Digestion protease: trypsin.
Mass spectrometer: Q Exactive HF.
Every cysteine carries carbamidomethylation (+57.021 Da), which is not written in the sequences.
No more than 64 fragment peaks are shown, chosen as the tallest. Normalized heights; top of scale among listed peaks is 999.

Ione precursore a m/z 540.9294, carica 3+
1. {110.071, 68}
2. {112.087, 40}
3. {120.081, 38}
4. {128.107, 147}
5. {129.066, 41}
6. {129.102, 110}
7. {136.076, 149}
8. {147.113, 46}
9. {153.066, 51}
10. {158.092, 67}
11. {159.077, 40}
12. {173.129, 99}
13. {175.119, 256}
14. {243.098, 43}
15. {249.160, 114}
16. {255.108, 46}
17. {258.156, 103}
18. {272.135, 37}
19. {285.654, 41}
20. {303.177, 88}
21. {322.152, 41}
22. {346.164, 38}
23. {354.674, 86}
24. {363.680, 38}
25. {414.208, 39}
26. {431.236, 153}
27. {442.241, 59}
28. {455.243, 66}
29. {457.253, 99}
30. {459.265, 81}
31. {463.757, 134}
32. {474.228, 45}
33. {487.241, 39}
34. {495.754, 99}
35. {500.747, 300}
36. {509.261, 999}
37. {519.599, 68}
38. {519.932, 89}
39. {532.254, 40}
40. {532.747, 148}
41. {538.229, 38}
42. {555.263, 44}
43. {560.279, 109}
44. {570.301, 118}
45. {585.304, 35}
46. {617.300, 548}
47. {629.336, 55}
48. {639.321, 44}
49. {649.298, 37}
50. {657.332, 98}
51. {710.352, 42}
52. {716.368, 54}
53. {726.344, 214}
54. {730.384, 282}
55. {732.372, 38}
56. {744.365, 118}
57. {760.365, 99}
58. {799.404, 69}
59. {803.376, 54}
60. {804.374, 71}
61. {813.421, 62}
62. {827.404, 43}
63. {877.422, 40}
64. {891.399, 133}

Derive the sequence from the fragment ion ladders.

The precursor's neutral mass is 1619.766 Da, given m/z 540.9294 and charge 3+.

The y series is read from the C-terminus and starts from water plus a proton (19.018):
y1 175.119: +156.101 = R
y? 303.177: +128.058 = a gap that fits Q, or A + G (order open)
y? 431.236: +128.059 = Q
y? 560.279: +129.043 = E
y? 617.300: +57.021 = G
y? 730.384: +113.084 = L/I
y? 877.422: +147.038 = M(+15.99)
Gap between the last y ion and the whole peptide (MH+): 743.35 = a gap of unknown composition

Starting from a proton (1.007), the b series reads from the N-terminus:
b2 272.135: +271.128 = a gap that fits D + R (order open)
b4 442.241: +170.106 = a gap that fits A + V, or G + L/I (order open)
b5 570.301: +128.060 = Q
b6 657.332: +87.031 = S
b7 744.365: +87.033 = S
b8 891.399: +147.034 = M(+15.99)

Sequence with mass gaps: [271.128][170.106]QSSM[Oxidation]LGEQ[128.058]R. L stands for leucine or isoleucine, which have the same mass.

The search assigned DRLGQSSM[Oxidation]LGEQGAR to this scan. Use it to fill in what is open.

DR accounts for the 271.128 gap (calc. 271.128).
LG accounts for the 170.106 gap (calc. 170.106).
GA accounts for the 128.058 gap (calc. 128.059).
Whole peptide: calculated 1619.769 Da, measured 1619.766.

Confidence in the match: 99%
Identified fragments: y1 at 175.119 | y3 at 303.177 | y4 at 431.236 | y5 at 560.279 | y6 at 617.300 | y7 at 730.384 | y8 at 877.422 | b2 at 272.135 | b4 at 442.241 | b5 at 570.301 | b5++ at 285.654 | b6 at 657.332 | b7 at 744.365 | b8 at 891.399 | y1-NH3 at 158.092 | y4-NH3 at 414.208 | y8-CH4SO at 813.421 | b2-NH3 at 255.108 | b6-H2O at 639.321 | b7-H2O++ at 363.680 | b8-CH4SO at 827.404 | a6 at 629.336 | a7 at 716.368 | prec-CH4SO+++ at 519.599 | imm. R-NH3 at 112.087 | prec-CH4SO+++ isotope at 519.932